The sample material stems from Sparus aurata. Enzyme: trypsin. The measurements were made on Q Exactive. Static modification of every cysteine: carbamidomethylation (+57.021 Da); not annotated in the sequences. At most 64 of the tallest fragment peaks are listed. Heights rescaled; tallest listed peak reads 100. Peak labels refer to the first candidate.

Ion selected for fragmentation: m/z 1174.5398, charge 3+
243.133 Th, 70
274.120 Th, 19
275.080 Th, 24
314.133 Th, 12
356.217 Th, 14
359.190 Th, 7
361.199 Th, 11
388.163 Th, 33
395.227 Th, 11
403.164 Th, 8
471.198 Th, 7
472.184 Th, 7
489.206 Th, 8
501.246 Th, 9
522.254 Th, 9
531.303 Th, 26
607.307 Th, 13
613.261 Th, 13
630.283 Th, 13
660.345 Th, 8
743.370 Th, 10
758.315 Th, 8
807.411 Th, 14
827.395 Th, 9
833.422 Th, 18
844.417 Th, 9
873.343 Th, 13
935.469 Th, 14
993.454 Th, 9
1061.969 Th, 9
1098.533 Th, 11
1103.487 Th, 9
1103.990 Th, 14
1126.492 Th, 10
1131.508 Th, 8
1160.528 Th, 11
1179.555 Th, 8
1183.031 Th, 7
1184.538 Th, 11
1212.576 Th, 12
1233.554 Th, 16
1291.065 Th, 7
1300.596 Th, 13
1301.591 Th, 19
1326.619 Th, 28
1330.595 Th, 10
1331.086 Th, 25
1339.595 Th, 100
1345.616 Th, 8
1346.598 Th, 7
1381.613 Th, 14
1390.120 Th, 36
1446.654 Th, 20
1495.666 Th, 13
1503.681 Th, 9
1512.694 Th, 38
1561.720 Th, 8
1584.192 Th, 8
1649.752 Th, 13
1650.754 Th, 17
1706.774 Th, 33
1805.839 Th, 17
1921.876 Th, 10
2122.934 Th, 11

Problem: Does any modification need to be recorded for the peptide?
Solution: None to report.

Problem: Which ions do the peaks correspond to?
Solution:
361.199 y2
531.303 y4
660.345 y5
807.411 y6
935.469 y7
1098.533 y8
1212.576 y9
1326.619 y10
1512.694 y11
1649.752 y12
1706.774 y13
1805.839 y14
2122.934 y17
1061.969 y17 2+
1126.492 y18 2+
1183.031 y19 2+
1233.554 y20 2+
1291.065 y21 2+
1339.595 y22 2+
1390.120 y23 2+
1446.654 y24 2+
1503.681 y25 2+
243.133 b2
356.217 b3
630.283 b5
743.370 b6
844.417 b7
1495.666 y11-NH3
1330.595 y22-H2O 2+
1331.086 y22-NH3 2+
1381.613 y23-NH3 2+
613.261 b5-NH3
827.395 b7-NH3
274.120 int IC
275.080 int CN
314.133 int TPD
388.163 int ICN
403.164 int EIC
501.246 int ICNL
1650.754 y12 isotope

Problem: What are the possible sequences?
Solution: LEICNLTPDTLESDDVGHWNNYQFEGIWR (secure)

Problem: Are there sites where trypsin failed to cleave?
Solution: No site was missed.